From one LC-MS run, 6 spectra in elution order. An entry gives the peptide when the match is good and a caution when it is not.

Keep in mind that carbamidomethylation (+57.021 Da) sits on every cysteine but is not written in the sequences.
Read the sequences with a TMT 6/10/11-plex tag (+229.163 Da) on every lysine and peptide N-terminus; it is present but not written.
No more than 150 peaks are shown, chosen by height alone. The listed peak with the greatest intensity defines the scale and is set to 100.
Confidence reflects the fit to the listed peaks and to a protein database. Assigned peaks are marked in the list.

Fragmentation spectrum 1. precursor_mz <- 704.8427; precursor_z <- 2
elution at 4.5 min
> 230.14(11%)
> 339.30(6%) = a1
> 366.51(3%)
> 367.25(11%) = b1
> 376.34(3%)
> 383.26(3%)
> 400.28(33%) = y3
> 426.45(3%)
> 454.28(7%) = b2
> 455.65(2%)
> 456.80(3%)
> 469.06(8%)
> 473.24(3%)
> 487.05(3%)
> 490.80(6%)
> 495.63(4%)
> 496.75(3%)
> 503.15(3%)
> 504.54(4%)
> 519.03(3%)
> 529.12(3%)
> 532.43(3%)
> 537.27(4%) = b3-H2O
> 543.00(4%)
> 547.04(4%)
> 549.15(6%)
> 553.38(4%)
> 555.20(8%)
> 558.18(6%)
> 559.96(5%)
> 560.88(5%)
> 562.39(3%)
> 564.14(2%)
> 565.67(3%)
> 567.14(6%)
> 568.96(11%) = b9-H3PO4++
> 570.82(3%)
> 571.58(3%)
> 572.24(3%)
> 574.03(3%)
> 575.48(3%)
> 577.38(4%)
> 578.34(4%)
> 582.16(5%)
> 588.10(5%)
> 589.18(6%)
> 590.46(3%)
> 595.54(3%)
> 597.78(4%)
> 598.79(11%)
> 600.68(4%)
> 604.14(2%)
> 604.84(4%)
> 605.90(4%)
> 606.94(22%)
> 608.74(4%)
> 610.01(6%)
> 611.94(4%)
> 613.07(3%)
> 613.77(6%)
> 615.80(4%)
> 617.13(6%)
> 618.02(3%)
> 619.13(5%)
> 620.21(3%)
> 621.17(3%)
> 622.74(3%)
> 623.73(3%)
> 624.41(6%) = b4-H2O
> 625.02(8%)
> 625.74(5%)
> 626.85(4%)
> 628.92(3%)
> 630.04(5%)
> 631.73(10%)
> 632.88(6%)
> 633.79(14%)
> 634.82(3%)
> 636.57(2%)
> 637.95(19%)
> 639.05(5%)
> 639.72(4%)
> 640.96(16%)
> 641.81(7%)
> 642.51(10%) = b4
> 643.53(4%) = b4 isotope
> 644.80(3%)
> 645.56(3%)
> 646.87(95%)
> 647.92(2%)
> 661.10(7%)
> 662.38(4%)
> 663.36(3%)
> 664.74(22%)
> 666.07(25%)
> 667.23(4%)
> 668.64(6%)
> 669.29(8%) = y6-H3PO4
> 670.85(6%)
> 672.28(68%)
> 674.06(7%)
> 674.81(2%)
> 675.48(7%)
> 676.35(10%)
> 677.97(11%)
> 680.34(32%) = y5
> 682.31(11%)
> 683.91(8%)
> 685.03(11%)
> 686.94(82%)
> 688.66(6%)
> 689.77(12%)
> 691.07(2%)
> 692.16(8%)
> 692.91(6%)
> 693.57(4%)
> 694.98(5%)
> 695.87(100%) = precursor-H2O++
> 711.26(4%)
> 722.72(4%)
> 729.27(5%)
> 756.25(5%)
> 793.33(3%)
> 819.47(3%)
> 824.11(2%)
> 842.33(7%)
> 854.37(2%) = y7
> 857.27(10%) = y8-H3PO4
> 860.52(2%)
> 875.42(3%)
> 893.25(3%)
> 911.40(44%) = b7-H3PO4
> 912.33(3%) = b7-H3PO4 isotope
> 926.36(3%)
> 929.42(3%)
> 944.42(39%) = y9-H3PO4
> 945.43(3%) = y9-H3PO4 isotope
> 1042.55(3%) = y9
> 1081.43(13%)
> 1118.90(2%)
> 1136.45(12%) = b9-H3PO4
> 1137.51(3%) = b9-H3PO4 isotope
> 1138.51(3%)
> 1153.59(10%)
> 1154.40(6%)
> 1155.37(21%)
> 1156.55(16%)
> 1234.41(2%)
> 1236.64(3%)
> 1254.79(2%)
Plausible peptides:
* HSTSSLS(+79.97)PQR, probability 99%
Calculated monoisotopic mass: 1407.6710 Da
Protein match: Histone-lysine N-methyltransferase 2A (KMT2A, Q03164)
Location: 2195-2204

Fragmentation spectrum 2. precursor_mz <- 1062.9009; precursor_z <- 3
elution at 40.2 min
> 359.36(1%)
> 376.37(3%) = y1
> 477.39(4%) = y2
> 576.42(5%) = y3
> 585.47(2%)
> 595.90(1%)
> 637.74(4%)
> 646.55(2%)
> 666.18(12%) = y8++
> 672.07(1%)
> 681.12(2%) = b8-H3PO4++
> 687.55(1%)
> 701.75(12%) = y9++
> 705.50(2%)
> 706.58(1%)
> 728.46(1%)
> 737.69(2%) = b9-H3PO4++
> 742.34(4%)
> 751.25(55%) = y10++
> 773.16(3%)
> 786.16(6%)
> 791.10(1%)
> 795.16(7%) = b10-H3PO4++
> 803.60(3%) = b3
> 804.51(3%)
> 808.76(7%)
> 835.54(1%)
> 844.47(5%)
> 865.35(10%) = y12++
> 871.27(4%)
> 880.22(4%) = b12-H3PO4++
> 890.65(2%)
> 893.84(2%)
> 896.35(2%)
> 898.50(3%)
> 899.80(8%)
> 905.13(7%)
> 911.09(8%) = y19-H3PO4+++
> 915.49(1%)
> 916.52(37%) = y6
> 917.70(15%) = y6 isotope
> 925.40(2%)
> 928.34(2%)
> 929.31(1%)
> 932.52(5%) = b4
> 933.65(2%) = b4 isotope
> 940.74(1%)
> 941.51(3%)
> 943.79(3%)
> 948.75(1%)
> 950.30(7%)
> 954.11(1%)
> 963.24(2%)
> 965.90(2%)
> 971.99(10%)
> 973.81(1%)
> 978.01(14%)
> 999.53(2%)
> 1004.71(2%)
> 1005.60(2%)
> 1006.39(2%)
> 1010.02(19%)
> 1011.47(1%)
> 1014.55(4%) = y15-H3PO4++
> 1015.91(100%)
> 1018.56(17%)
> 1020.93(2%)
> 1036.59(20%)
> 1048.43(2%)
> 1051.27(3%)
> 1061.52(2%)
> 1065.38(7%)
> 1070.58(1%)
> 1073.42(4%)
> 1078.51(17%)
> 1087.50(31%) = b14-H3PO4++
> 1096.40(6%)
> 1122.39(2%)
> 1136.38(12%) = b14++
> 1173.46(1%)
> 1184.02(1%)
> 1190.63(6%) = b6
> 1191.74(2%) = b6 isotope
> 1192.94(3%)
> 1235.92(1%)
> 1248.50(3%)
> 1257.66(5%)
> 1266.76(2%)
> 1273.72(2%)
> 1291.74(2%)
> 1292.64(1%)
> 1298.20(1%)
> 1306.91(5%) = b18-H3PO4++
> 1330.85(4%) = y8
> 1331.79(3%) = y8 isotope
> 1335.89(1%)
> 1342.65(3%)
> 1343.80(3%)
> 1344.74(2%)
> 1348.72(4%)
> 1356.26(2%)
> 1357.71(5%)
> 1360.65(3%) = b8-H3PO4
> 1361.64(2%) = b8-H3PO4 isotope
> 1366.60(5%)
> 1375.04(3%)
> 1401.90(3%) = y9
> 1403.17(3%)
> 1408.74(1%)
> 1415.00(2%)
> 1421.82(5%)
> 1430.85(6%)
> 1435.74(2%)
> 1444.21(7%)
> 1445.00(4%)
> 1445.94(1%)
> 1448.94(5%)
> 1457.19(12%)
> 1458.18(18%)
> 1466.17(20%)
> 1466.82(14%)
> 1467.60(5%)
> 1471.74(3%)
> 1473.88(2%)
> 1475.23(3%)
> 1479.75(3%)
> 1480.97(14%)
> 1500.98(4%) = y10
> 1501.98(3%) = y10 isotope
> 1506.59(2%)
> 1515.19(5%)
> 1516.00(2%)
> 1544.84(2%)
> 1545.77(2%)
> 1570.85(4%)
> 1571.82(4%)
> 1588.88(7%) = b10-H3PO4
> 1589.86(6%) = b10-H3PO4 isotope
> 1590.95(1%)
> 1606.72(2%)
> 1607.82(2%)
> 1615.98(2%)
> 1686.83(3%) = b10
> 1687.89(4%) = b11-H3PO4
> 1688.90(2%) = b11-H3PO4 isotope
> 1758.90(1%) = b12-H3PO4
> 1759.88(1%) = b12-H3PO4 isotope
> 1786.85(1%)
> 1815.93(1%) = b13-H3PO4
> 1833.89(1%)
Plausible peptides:
* ESKEEETS(+79.97)IDVAGKPNEVTK, probability 70%
* ESKEEET(+79.97)SIDVAGKPNEVTK, probability 25%
The peaks do not settle the modification site.
Protein match: Monocarboxylate transporter 1 (SLC16A1, P53985)
Location: 460-479

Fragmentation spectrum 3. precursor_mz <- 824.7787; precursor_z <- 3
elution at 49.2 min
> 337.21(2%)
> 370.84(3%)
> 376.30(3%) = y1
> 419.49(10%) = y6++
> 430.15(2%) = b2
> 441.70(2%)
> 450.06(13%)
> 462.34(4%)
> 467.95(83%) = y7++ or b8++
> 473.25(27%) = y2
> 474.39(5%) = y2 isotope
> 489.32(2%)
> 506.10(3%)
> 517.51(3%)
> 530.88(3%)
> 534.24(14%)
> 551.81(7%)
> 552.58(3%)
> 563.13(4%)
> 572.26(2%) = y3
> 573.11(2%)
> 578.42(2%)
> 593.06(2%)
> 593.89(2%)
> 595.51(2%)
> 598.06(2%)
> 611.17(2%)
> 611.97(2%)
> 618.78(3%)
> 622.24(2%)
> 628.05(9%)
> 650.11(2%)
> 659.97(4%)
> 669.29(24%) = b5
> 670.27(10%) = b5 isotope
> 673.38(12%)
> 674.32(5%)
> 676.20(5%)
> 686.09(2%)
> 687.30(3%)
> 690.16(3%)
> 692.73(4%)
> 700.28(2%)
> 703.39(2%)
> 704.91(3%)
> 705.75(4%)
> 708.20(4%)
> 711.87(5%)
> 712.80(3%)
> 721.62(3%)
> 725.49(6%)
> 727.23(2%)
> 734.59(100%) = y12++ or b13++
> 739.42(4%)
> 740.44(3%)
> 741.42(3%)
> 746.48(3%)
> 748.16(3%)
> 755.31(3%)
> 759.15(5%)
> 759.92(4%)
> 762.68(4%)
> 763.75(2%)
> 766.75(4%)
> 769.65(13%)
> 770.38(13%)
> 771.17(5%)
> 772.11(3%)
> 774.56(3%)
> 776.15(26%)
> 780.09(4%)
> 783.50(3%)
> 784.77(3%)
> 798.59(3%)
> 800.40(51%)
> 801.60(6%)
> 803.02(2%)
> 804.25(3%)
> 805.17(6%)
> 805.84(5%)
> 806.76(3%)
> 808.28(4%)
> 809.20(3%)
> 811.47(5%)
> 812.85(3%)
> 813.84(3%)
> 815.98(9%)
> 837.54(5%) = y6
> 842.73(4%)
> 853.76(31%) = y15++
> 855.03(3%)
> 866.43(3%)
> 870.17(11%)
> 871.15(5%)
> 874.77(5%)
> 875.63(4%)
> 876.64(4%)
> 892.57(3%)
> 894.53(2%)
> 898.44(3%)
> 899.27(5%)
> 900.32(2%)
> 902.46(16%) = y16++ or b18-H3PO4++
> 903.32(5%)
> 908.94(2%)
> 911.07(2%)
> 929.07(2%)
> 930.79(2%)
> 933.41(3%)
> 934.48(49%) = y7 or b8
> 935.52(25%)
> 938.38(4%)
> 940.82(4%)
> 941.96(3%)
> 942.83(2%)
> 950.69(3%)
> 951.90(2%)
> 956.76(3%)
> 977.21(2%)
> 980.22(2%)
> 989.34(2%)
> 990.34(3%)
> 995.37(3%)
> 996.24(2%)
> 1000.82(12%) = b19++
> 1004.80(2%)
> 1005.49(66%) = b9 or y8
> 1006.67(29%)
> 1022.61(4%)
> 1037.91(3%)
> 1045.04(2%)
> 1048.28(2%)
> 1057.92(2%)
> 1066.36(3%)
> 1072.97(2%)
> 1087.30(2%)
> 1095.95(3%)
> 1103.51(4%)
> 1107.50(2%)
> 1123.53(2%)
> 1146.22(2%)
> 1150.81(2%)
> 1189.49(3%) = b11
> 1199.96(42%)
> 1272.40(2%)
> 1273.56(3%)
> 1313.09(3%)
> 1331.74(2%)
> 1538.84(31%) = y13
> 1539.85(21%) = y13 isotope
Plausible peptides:
* AEPAAPPAAPST(+79.97)PAPPPAVPK, probability 90%
* AEPAAPPAAPS(+79.97)TPAPPPAVPK, probability 10%
The peaks do not settle the modification site.
Calculated monoisotopic mass: 2471.3231 Da
Protein match: Protein PRRC2A (PRRC2A, P48634)
Location: 506-526

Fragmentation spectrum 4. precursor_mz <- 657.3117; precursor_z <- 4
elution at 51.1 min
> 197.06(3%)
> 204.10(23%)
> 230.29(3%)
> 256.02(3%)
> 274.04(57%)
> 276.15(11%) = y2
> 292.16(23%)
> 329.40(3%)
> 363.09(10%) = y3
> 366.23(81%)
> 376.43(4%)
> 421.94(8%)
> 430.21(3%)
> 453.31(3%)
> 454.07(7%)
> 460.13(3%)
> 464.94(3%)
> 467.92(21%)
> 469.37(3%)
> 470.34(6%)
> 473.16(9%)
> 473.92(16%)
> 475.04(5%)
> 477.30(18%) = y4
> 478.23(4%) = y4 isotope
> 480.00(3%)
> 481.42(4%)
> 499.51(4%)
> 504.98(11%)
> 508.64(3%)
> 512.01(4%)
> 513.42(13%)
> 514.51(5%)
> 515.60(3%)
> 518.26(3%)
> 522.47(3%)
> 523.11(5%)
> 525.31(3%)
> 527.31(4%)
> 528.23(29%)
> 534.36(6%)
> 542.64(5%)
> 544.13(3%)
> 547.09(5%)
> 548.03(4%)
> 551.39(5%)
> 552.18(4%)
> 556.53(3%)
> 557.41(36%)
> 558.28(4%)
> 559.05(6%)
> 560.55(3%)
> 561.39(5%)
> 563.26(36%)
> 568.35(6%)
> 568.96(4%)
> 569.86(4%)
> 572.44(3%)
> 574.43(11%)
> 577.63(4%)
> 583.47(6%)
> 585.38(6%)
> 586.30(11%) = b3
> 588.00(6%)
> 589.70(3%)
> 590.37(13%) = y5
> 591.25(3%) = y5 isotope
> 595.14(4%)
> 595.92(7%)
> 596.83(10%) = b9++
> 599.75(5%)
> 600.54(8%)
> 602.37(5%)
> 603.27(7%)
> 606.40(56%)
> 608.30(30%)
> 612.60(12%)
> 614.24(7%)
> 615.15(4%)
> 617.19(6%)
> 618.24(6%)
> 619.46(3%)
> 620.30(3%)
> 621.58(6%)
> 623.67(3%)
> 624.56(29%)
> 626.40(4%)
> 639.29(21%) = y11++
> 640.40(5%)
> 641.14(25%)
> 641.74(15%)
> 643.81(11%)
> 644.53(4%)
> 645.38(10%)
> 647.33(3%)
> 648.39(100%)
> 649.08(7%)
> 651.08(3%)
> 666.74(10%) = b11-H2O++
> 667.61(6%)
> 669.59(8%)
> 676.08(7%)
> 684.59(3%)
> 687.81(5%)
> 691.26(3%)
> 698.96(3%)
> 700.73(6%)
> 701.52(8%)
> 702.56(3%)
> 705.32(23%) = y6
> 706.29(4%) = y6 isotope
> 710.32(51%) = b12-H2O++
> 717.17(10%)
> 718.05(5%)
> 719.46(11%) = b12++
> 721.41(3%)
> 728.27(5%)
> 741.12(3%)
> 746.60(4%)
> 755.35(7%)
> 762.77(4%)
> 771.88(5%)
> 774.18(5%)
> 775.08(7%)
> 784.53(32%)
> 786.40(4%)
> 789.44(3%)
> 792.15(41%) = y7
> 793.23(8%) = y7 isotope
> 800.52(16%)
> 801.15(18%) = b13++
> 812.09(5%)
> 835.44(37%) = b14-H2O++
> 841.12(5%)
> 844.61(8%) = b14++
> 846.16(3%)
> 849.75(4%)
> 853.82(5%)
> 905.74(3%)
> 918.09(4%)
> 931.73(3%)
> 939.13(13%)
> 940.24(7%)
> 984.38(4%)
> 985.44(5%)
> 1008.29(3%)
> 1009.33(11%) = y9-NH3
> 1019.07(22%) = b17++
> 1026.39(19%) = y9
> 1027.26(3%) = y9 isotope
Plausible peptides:
* RLSPPS(+79.97)SSAASSYSFSDLNSTR, probability 30%
* RLSPPSSS(+79.97)AASSYSFSDLNSTR, probability 25%
* RLS(+79.97)PPSSSAASSYSFSDLNSTR, probability 25%
* RLSPPSS(+79.97)SAASSYSFSDLNSTR, probability 20%
The peaks do not settle the modification site.
Protein match: Emerin (EMD, P50402)
Location: 47-68

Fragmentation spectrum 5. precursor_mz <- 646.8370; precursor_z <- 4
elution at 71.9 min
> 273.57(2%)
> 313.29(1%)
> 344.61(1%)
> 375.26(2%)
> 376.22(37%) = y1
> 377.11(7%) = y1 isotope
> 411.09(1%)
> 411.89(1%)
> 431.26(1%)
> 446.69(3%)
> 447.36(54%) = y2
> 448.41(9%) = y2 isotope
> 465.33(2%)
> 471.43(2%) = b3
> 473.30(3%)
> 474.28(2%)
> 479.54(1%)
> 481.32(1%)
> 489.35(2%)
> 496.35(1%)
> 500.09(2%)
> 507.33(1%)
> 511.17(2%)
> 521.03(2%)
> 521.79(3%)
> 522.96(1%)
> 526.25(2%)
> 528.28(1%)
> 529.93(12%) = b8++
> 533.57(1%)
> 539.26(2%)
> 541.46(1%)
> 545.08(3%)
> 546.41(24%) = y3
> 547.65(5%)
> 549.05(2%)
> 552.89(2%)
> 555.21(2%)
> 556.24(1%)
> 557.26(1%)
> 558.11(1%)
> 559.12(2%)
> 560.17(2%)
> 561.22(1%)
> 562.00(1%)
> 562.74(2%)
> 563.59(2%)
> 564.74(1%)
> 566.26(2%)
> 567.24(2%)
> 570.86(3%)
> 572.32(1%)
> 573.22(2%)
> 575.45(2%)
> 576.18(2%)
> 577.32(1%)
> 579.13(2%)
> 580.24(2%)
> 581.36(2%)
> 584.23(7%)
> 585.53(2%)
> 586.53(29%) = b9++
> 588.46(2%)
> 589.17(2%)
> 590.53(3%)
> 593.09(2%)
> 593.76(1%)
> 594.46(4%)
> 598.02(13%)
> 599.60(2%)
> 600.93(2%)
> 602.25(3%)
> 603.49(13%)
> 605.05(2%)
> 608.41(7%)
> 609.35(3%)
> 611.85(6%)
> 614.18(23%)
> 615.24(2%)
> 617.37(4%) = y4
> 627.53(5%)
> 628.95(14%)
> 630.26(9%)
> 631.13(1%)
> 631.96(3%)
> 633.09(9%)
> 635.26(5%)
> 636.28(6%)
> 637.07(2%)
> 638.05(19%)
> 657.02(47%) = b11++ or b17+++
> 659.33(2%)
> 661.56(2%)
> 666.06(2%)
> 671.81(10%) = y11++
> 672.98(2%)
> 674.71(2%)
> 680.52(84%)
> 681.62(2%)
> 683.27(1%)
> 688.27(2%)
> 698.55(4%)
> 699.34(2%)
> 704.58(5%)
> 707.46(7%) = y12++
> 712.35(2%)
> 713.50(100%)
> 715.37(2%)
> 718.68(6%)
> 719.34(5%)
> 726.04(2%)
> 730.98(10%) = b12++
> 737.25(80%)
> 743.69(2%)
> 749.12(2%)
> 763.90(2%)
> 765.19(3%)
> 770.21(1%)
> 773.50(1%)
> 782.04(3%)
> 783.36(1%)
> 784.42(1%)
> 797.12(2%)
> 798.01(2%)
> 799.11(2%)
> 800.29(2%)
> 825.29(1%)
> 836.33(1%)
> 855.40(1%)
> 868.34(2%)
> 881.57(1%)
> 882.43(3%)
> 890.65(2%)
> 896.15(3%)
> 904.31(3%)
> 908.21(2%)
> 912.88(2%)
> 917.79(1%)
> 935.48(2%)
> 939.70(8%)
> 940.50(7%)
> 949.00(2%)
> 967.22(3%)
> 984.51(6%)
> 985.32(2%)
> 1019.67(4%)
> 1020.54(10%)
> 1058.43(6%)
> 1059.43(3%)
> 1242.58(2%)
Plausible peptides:
* GAILSEEELAAM(+15.99)S(+79.97)PTAAAVAK, probability 85%
* GAILSEEELAAM(+15.99)SPT(+79.97)AAAVAK, probability 15%
The peaks do not settle the modification site.
Calculated monoisotopic mass: 2583.3273 Da
Protein match: Nucleoprotein TPR (TPR, P12270)
Location: 367-387

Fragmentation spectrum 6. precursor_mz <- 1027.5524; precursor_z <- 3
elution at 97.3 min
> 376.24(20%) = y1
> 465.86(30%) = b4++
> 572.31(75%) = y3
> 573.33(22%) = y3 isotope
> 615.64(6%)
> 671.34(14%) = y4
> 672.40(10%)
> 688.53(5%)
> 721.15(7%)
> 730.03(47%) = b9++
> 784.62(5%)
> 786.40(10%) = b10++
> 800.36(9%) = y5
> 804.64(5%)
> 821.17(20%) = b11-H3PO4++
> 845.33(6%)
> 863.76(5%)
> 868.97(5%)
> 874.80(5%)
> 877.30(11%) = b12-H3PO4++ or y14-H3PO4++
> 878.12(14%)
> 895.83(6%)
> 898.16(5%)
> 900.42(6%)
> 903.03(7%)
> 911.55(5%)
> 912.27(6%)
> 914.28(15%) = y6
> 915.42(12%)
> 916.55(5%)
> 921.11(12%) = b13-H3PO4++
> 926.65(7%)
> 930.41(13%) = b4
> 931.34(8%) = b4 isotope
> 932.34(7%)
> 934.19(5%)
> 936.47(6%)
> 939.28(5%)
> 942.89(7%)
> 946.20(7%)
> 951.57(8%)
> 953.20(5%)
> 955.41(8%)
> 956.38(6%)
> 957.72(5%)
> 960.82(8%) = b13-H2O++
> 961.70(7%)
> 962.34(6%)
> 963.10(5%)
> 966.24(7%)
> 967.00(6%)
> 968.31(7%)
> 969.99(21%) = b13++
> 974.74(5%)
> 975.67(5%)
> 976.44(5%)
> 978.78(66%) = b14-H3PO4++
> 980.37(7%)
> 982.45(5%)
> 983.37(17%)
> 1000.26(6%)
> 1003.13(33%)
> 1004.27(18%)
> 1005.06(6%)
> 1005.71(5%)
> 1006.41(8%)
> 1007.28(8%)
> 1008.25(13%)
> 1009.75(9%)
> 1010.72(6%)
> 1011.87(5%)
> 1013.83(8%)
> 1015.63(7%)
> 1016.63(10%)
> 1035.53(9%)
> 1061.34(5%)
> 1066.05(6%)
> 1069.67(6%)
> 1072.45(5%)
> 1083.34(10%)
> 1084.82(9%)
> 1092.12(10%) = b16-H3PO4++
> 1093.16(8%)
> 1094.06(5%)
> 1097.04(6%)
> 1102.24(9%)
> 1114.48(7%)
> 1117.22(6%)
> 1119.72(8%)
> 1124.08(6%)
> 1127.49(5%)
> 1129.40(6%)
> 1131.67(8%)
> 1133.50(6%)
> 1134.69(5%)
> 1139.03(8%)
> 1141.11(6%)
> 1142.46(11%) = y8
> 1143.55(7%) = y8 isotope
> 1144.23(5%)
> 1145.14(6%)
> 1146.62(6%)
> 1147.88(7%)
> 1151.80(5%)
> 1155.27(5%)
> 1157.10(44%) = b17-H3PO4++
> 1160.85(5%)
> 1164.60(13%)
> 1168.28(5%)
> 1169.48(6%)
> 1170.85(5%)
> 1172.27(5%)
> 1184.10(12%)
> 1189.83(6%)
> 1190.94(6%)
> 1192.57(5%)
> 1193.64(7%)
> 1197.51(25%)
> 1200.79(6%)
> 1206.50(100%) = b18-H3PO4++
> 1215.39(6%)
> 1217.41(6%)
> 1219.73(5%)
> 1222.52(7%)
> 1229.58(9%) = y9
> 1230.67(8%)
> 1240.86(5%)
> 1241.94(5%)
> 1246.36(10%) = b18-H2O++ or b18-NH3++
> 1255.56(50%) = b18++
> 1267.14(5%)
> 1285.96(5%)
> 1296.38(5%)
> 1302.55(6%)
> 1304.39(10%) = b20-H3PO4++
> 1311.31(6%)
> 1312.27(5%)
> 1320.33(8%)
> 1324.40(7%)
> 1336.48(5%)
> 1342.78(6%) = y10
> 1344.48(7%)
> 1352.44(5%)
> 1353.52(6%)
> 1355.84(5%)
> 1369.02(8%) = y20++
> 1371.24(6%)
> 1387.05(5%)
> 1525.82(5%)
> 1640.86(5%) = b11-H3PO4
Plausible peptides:
* DKLDGNELDLS(+79.97)LSDLNEVPVK, probability 85%
* DKLDGNELDLSLS(+79.97)DLNEVPVK, probability 15%
The peaks do not settle the modification site.
Calculated monoisotopic mass: 3079.6299 Da
Protein match: Leucine-rich repeat-containing protein 59 (LRRC59, Q96AG4)
Location: 13-33

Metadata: The sample under study is from Homo sapiens. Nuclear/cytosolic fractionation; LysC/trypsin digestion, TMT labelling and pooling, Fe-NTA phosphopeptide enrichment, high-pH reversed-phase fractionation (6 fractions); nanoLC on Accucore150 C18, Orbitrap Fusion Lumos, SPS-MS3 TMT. The peptides result from digestion with trypsin. The spectra come from Orbitrap Fusion Lumos, and fragmentation was by CID. Fragments were measured at unit resolution, so match them within 0.5 m/z.